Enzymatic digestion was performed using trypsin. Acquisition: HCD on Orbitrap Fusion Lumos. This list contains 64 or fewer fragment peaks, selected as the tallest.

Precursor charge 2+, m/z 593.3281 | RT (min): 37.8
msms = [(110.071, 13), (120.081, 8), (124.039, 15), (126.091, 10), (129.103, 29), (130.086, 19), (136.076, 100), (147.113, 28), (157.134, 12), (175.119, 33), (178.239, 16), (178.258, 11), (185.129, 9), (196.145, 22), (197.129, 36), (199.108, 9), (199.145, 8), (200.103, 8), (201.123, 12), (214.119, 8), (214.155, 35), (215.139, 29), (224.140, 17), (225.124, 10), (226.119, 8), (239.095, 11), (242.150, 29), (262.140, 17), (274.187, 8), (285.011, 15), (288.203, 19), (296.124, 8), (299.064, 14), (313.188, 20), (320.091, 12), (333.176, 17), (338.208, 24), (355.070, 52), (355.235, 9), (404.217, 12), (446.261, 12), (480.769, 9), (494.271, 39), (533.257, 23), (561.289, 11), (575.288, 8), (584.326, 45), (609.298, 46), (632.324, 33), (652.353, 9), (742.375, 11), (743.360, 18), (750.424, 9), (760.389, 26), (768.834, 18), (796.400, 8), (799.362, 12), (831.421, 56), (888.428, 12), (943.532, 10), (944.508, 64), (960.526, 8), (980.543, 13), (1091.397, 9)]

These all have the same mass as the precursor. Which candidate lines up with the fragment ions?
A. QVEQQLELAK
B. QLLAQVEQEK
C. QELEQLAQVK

Select B (QLLAQVEQEK). Counting the matched b and y ions gives 1 for A, 9 for B and 1 for C.

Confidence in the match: 99%
Assigned peaks: y1 (147.113); y3 (404.217); y4 (533.257); y5 (632.324); y6 (760.389); y7 (831.421); y8 (944.508); b2 (242.150); b3 (355.235); y1-H2O (129.103); y1-NH3 (130.086); y6-H2O (742.375); y6-NH3 (743.360); b2-H2O (224.140); b2-NH3 (225.124); b3-NH3 (338.208); a2 (214.155); prec-H2O^2 (584.326); internal LAQ (313.188)